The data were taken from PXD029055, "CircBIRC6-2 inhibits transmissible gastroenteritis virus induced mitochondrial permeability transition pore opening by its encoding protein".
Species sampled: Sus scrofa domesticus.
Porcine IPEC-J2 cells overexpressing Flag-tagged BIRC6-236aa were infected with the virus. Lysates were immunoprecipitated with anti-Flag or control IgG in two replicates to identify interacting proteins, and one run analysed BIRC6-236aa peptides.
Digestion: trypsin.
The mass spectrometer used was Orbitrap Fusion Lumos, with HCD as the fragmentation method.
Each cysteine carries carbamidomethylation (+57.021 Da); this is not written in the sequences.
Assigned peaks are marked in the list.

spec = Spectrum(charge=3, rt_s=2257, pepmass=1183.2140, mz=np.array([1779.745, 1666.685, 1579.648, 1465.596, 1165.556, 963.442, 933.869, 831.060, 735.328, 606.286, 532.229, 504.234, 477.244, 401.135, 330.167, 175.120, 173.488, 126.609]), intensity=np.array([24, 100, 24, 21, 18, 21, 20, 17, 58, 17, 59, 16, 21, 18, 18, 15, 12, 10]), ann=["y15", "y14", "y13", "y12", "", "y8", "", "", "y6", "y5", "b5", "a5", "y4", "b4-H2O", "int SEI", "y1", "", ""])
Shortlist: {"SDSEIIGYALDTLYNIISNDEEEEVEENSTR": "90%"}
Calculated monoisotopic mass: 3546.6009 Da
Intensity explained: 84%
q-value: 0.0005
Measured neutral mass: 3546.620 Da
Stretches of unproven order: S1-I5, I6-I16, D20-E23, E24-V25, N28-T30